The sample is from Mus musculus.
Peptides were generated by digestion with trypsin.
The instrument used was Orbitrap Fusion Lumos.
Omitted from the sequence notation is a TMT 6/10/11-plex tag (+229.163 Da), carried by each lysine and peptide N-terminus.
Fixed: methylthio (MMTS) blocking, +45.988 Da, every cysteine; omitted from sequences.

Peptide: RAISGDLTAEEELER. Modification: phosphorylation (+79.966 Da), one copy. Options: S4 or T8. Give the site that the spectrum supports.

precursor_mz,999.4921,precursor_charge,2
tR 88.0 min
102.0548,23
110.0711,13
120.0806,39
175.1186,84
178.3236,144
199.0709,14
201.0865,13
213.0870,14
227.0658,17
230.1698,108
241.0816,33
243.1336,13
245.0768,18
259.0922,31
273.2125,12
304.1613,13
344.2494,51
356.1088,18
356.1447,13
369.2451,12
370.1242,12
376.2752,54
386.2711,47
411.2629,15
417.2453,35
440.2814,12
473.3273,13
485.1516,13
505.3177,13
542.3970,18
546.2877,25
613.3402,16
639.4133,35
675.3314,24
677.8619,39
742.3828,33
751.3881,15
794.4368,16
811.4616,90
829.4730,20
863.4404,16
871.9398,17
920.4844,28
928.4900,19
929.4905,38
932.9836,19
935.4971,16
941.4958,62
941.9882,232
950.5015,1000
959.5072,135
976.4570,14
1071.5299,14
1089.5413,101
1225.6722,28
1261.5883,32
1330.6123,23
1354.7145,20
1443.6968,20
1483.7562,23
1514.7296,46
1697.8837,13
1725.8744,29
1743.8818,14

y8 at 976.4570, y9 at 1089.5413 and y11 at 1261.5883: consistent with S4, not with T8. Localized to S4: RAIS[Phospho]GDLTAEEELER.

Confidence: very high, 99%
Ions assigned: {"E immonium": 102.0548, "y1": 175.1186, "internal-AE": 201.0865, "intact tag": 230.1698, "internal-EE-18": 241.0816, "internal-EL": 243.1336, "internal-EE": 259.0922, "y2": 304.1613, "b1": 386.2711, "y3": 417.2453, "b2-17": 440.2814, "a3": 542.3970, "y4": 546.2877, "b10-98^2": 613.3402, "b4-98": 639.4133, "y5": 675.3314, "b11-98^2": 677.8619, "b12-98^2": 742.3828, "b6-98": 811.4616, "b14-98^2": 863.4404, "prec-98^2": 950.5015, "y8": 976.4570, "y9-18": 1071.5299, "y9": 1089.5413, "b10-98": 1225.6722, "y11": 1261.5883, "y12-98": 1330.6123, "b11-98": 1354.7145, "y13-98": 1443.6968, "b12-98": 1483.7562, "y14-98": 1514.7296, "b14-98": 1725.8744}